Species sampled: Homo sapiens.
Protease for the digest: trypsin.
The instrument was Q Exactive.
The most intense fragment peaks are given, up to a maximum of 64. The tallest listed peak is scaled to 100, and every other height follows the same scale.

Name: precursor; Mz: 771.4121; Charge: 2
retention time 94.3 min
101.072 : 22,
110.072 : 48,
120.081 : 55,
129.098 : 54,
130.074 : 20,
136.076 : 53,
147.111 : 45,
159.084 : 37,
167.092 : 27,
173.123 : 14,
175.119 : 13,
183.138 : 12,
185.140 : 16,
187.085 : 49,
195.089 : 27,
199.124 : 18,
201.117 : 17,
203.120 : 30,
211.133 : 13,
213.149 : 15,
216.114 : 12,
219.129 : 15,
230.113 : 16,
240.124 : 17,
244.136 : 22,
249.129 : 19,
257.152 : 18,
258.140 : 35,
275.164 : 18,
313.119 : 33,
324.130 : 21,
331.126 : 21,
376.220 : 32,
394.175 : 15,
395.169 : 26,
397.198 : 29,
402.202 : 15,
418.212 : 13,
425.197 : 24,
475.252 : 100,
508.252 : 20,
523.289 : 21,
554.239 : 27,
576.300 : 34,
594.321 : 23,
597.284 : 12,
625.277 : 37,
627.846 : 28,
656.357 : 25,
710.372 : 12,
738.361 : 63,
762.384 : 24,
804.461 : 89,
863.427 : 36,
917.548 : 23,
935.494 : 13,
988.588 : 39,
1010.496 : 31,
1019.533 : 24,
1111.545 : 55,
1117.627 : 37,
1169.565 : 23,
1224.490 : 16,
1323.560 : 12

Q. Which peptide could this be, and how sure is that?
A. MVGHEALPLAFTQK [confident, 99%]

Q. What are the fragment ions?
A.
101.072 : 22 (Q immonium),
110.072 : 48 (H immonium),
120.081 : 55 (F immonium),
129.098 : 54 (?),
130.074 : 20 (?),
136.076 : 53 (?),
147.111 : 45 (y1),
159.084 : 37 (?),
167.092 : 27 (?),
173.123 : 14 (?),
175.119 : 13 (?),
183.138 : 12 (?),
185.140 : 16 (?),
187.085 : 49 (?),
195.089 : 27 (?),
199.124 : 18 (?),
201.117 : 17 (?),
203.120 : 30 (a2),
211.133 : 13 (?),
213.149 : 15 (?),
216.114 : 12 (?),
219.129 : 15 (?),
230.113 : 16 (?),
240.124 : 17 (?),
244.136 : 22 (?),
249.129 : 19 (?),
257.152 : 18 (?),
258.140 : 35 (?),
275.164 : 18 (?),
313.119 : 33 (?),
324.130 : 21 (GHE internal),
331.126 : 21 (?),
376.220 : 32 (y3),
394.175 : 15 (?),
395.169 : 26 (GHEA internal),
397.198 : 29 (?),
402.202 : 15 (?),
418.212 : 13 (b8^2),
425.197 : 24 (b4),
475.252 : 100 (?),
508.252 : 20 (?),
523.289 : 21 (y4),
554.239 : 27 (b5),
576.300 : 34 (?),
594.321 : 23 (y5),
597.284 : 12 (a6),
625.277 : 37 (b6),
627.846 : 28 (y11^2),
656.357 : 25 (y12^2),
710.372 : 12 (?),
738.361 : 63 (b7),
762.384 : 24 (?),
804.461 : 89 (y7),
863.427 : 36 (?),
917.548 : 23 (y8),
935.494 : 13 (?),
988.588 : 39 (y9),
1010.496 : 31 (?),
1019.533 : 24 (b10),
1111.545 : 55 (?),
1117.627 : 37 (y10),
1169.565 : 23 (?),
1224.490 : 16 (?),
1323.560 : 12 (?)

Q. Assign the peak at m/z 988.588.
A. m/z 988.588 is assigned as y9, that is, the last 9 residues (ALPLAFTQK), charge 1+.